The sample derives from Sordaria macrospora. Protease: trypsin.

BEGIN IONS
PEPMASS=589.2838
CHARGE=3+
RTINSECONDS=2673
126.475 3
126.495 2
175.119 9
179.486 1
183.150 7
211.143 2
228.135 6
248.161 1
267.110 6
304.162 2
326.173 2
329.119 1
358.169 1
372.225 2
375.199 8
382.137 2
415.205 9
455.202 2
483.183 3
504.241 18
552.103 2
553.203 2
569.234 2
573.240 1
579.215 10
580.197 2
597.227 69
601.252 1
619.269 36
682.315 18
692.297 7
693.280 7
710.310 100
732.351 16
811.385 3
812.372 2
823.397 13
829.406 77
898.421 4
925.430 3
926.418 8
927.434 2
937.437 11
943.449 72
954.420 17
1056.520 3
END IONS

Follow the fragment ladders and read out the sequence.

The 3+ precursor at m/z 589.2838 corresponds to a neutral mass of 1764.830 Da.

The y series goes from the C-terminus, and its starting value is water plus a proton (19.018):
y1 175.119: +156.101 = R
y2 304.162: +129.043 = E
y3 375.199: +71.037 = A
y4 504.241: +129.042 = E
y5 619.269: +115.028 = D
y6 732.351: +113.082 = L/I
y7 829.406: +97.055 = P
y8 943.449: +114.043 = N
From: last y ion; to: whole peptide (MH+); difference: 822.39 = a gap, left open

Reading the b ions from the N-terminus, with a proton (1.007) as the start:
b2 267.110: +266.103 = perhaps E + H (order unknown)
b3 382.137: +115.027 = D
b4 483.183: +101.046 = T
b5 597.227: +114.044 = N
b6 710.310: +113.083 = L/I
b7 823.397: +113.087 = L/I
b8 937.437: +114.040 = N

That gives <gap 266.103>DTNLLNPLDEAER; these steps do not settle the rest. L is written for L/I.

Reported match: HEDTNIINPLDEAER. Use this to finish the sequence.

266.103: HE, 266.102 by calculation
Whole peptide: calculated 1764.828 Da, measured 1764.830.

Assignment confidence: firm, 99%
Ion assignments: {"175.119": "y1", "183.150": "int PL-CO", "211.143": "int PL", "228.135": "int NI", "267.110": "b2", "304.162": "y2", "326.173": "int PLD", "358.169": "y3-NH3", "375.199": "y3", "382.137": "b3", "415.205": "y7 2+", "483.183": "b4", "504.241": "y4", "569.234": "a5", "579.215": "b5-H2O", "580.197": "b5-NH3", "597.227": "b5", "601.252": "y5-H2O", "619.269": "y5", "682.315": "a6", "692.297": "b6-H2O", "693.280": "b6-NH3", "710.310": "b6", "732.351": "y6", "812.372": "y7-NH3", "823.397": "b7", "829.406": "y7", "925.430": "y8-H2O", "926.418": "y8-NH3", "937.437": "b8", "943.449": "y8"}